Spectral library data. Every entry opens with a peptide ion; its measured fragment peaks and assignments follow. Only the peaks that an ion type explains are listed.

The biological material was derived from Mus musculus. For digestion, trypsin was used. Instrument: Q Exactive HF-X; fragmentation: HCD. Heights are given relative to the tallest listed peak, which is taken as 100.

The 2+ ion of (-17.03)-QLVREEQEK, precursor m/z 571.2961
84.045		13 a1
84.081		51 imm K-NH3
86.097		18 imm L/I
101.071		7 imm Q
102.055		15 imm E
129.102		100 y1-H2O
130.086		31 y1-NH3
147.113		46 y1
197.129		5 a2
258.144		17 y2-H2O
276.156		12 y2
296.196		4 a3
386.205		5 y3-H2O
387.190		8 y3-NH3
401.186		11 y6-NH3++
404.215		4 y3
480.294		5 b4
533.260		4 y4
562.299		11 precursor-H2O++
581.343		4 a5
609.334		8 b5
662.300		4 y5
710.384		6 a6
738.376		27 b6
838.442		4 a7
866.433		21 b7
967.487		8 a8
995.481		17 b8
Probability correct: 0.99

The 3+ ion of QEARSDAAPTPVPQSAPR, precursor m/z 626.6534
169.133		15 internal PV-CO
171.113		9 internal PT-CO
181.097		5 internal PT-H2O
187.071		6 internal DA
197.128		8 internal PV
199.107		6 internal PT
226.119		14 internal PQ
328.179		37 y6++
406.189		6 b8-H2O++
412.217		6 internal VPQS
430.242		11 y4
463.718		5 b9++
505.235		5 b10-H2O++
553.765		8 b11-H2O++
558.294		8 y5
620.988		5 precursor-NH3+++
655.352		100 y6
687.302		6 b6
741.320		6 b7-NH3
758.334		9 b7
768.363		7 b15++
801.386		14 a8
811.371		9 b8-H2O
812.352		12 b8-NH3
829.379		59 b8
851.472		57 y8
952.511		6 y9
1009.469		10 b10-H2O
1010.456		7 b10-NH3
1027.481		17 b10
1049.558		5 y10
Probability correct: 0.99